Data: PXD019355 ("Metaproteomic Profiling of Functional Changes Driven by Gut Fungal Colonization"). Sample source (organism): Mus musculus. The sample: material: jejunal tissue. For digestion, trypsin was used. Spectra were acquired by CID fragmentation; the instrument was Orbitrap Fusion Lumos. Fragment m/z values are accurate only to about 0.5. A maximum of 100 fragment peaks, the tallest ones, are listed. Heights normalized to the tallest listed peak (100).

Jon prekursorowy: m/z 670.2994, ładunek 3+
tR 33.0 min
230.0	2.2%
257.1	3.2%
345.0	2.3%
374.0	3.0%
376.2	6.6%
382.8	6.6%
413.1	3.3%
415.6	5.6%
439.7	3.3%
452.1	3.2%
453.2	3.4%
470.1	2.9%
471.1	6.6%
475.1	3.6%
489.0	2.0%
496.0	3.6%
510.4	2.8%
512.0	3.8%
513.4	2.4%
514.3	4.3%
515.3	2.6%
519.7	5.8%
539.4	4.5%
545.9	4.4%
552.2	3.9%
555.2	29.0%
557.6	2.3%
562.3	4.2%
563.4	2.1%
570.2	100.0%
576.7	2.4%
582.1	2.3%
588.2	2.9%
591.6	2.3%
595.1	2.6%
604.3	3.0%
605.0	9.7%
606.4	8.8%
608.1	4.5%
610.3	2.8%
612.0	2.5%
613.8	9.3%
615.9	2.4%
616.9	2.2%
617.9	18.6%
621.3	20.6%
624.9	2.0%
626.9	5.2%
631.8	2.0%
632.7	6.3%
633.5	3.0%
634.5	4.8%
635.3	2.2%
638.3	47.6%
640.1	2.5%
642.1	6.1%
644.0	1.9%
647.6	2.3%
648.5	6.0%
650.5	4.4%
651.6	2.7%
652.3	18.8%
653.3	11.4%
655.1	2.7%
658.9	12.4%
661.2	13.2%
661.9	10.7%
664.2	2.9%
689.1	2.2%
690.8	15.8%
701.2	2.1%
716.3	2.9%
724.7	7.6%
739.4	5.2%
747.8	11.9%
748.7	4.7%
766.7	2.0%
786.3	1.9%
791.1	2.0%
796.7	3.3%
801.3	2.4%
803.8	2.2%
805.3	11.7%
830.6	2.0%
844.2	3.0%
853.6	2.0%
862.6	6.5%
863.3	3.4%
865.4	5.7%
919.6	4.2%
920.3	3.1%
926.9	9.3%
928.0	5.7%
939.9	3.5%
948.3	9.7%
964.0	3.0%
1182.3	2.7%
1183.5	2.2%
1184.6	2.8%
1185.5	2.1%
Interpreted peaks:
| m/z | ion |
|---|---|
| 376.2 | y1 +K[TMT6plex] |
| 513.4 | y2 +H |
| 555.2 | y7^2+ |
| 605.0 | y8^2+ +V |
| 690.8 | y10^2+ +GD |
| 747.8 | y11^2+ +N |
| 805.3 | y12^2+ +D |
| 613.8 | y14^3+ +ND |
| 948.3 | y15^2+ +G |
| 801.3 | b8 |
Ranked matches: {"IGNDDNGDVAC[Carbamidomethyl]DSYHK[TMT6plex]": "near certain"}
Molecular formula: C79[13C]4H126N23[15N]O32S | Intensity explained: 17% | Backbone bonds with an ion: 9 of 15 | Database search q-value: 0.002 | From protein: Lactase/phlorizin hydrolase (Lct, F8VPT3) | Residues: 1420-1435